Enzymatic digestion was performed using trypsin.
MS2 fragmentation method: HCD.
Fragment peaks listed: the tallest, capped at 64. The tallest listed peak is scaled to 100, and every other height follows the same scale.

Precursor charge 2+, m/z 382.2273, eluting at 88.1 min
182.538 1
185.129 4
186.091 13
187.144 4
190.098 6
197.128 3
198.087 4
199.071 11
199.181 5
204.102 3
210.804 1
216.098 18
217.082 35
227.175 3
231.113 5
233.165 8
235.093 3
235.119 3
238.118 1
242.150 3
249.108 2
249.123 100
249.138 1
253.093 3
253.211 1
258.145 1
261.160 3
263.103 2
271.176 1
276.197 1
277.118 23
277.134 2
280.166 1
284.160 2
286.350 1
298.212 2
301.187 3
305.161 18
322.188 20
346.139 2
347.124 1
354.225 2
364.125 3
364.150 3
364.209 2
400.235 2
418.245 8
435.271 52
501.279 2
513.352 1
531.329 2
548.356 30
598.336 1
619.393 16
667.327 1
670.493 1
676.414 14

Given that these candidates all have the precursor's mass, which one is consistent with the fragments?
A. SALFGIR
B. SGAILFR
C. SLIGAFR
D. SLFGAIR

Candidate B. Series b and y, matched ions: 1 for A, 6 for B, 2 for C and 1 for D.

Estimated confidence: 99%
What each peak is:
198.087  b3-H2O
216.098  b3
242.150  internal GAI
298.212  internal AIL
305.161  y2-NH3
322.188  y2
418.245  y3-NH3
435.271  y3
531.329  y4-NH3
548.356  y4
619.393  y5
676.414  y6